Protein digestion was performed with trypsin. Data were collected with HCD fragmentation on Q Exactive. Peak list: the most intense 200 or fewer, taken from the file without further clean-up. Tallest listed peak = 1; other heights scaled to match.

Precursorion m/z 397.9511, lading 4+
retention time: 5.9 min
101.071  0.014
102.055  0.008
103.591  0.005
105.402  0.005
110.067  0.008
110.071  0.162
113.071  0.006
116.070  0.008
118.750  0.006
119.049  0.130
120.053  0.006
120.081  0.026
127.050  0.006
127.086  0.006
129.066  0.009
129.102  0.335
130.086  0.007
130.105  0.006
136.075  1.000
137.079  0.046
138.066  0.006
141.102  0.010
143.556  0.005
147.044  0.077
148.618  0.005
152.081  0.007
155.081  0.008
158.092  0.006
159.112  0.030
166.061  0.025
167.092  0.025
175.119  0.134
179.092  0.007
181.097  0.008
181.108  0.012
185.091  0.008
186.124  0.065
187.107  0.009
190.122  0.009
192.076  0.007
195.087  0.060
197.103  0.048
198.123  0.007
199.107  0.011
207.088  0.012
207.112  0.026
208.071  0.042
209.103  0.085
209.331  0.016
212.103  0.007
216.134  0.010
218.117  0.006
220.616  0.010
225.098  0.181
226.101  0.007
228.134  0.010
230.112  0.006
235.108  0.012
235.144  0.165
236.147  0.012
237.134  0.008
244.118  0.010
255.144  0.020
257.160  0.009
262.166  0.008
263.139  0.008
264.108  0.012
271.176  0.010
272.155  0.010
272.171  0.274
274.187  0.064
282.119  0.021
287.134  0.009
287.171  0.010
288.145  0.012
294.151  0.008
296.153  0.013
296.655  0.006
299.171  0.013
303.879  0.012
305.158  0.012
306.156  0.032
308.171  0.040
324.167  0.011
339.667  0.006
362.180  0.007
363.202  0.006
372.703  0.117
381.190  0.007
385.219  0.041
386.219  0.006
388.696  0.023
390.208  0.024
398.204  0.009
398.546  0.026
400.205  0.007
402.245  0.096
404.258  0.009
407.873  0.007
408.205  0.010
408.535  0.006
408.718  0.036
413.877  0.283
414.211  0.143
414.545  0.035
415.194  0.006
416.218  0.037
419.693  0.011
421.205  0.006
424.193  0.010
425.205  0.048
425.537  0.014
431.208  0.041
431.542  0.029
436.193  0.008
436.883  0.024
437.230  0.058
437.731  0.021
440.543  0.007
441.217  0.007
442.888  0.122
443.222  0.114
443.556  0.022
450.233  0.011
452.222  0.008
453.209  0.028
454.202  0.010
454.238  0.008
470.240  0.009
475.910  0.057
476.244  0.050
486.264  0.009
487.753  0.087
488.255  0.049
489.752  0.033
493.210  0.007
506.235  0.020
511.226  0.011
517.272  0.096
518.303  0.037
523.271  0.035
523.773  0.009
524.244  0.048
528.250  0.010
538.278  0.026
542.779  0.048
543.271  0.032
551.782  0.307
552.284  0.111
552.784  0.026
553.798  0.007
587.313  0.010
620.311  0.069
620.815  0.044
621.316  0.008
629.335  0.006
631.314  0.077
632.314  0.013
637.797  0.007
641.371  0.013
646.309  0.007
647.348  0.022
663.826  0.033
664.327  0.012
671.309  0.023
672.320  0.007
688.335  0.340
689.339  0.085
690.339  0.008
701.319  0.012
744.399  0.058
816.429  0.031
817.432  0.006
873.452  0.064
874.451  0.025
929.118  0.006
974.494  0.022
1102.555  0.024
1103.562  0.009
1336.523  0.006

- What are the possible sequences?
  YVSHGATGKGNDQVR (confidence 0.99)

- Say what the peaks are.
  175.119 is y1, 274.187 is y2, 402.245 is y3, 517.272 is y4, 631.314 is y5, 688.335 is y6, 816.429 is y7, 408.718 is y7^2+, 873.452 is y8, 437.230 is y8^2+, 974.494 is y9, 487.753 is y9^2+, 523.271 is y10^2+, 1102.555 is y11, 551.782 is y11^2+, 620.311 is y12^2+, 413.877 is y12^3+, 663.826 is y13^2+, 442.888 is y13^3+, 475.910 is y14^3+, 263.139 is b2, 244.118 is b4^2+, 158.092 is y1-17, 257.160 is y2-17, 385.219 is y3-17, 671.309 is y6-17, 400.205 is y7-17^2+, 542.779 is y11-18^2+, 543.271 is y11-17^2+, 528.250 is b11-17^2+, 235.144 is a2, 129.066 is internal GA, 159.112 is internal VS-28, 167.092 is internal HG-28, 186.124 is internal GK, 187.107 is internal VS, 195.087 is internal HG, 197.103 is internal SH-28, 207.088 is internal SH-18, 212.103 is internal GAT-18, 225.098 is internal SH, 228.134 is internal QV, 230.112 is internal GAT, 264.108 is internal SHG-18, 282.119 is internal SHG, 287.134 is internal GATG, 287.171 is internal TGK, 306.156 is internal VSH-18, 324.167 is internal VSH, 381.190 is internal VSHG, 415.194 is internal KGND, 101.071 is immonium Q, 110.071 is immonium H, 136.075 is immonium Y, 137.079 is immonium Y isotope, 226.101 is internal SH isotope, 236.147 is a2 isotope, 386.219 is y3-17 isotope, 414.211 is y12^3+ isotope, 414.545 is y12^3+ 2nd isotope, 437.731 is y8^2+ isotope, 443.222 is y13^3+ isotope, 443.556 is y13^3+ 2nd isotope, 476.244 is y14^3+ isotope, 488.255 is y9^2+ isotope, 523.773 is y10^2+ isotope, 552.284 is y11^2+ isotope, 552.784 is y11^2+ 2nd isotope, 620.815 is y12^2+ isotope, 621.316 is y12^2+ 2nd isotope, 632.314 is y5 isotope, 664.327 is y13^2+ isotope, 689.339 is y6 isotope, 690.339 is y6 2nd isotope, 817.432 is y7 isotope, 874.451 is y8 isotope, 1103.562 is y11 isotope
Another precursor seems to contribute: SKFSPENTRK (3+, m/z 398.55): 216.134 is b2, 363.202 is b3, 404.258 is y3, 450.233 is b4, 518.303 is y4, 647.348 is y5, 744.399 is y6